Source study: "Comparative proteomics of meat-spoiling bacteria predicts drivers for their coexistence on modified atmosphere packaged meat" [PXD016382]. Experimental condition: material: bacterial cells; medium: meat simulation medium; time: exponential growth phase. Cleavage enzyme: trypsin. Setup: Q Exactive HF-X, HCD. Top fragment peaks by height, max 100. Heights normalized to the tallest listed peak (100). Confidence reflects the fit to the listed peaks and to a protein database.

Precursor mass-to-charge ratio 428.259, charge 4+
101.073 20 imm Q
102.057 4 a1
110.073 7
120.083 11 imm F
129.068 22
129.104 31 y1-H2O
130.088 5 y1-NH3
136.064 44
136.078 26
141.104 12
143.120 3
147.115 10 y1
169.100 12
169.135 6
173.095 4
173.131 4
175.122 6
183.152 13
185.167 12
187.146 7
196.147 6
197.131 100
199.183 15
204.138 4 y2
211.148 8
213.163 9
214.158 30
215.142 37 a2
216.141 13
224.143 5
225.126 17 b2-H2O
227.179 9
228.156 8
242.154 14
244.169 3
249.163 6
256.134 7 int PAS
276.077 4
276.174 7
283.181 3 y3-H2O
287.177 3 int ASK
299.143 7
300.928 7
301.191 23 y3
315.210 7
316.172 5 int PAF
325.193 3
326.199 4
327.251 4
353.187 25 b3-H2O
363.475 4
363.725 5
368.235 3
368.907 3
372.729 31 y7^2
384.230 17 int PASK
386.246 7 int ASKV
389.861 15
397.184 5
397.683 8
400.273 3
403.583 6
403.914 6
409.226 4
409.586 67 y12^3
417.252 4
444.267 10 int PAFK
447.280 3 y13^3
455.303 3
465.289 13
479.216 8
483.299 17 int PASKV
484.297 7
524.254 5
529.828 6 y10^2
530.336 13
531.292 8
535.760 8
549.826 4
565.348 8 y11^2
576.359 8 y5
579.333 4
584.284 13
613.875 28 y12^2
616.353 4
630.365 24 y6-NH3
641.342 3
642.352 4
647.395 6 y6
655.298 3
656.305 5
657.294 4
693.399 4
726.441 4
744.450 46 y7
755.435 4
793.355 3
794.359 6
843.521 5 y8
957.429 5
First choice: EIQIPASKVPAFKPGK
Probability: 99%
Also possible: none close
Molecular formula: C80H132N20O21
Explained intensity: 43%
Precursor neutral mass: 1709.007 Da
Residues whose order the peaks leave open: E1-Q3, S7-K8, F12-K13